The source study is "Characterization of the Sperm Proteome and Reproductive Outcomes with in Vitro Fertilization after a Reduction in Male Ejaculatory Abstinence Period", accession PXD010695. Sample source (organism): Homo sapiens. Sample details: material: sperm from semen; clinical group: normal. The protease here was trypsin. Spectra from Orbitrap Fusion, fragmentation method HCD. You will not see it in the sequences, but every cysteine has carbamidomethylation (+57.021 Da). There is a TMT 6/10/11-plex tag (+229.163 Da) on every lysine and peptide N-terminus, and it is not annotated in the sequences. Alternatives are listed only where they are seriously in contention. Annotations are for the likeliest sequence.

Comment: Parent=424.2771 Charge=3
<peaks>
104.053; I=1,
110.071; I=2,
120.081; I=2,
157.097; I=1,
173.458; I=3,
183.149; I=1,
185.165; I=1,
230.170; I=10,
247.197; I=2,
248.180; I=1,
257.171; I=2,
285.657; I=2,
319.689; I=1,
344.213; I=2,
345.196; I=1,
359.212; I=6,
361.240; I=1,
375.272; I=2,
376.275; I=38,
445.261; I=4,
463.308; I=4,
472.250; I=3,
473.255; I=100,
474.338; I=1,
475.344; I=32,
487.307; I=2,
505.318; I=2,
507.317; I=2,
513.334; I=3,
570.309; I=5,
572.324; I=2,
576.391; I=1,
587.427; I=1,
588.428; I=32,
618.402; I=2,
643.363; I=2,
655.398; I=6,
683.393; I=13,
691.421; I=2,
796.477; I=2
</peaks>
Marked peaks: y1 at 376.275; y2 at 475.344; y3 at 588.428; b1 at 359.212; b2 at 473.255; b3 at 570.309; b4 at 683.393; b5 at 796.477; a2 at 445.261; a4 at 655.398; intact tag at 230.170
Peptide call: ENPLLVK
ID confidence: 99%
Competing matches: -
Modifications: only the fixed ones
Molecular formula: C53[13C]8H105N11[15N]2O15
Calculated monoisotopic mass: 1269.8062 Da
Precursor mass error: +2.6 ppm
Share of listed intensity explained: 83%
Cleavages seen: 6 of 6
Species: Homo sapiens
Order not fixed by the main ion series: none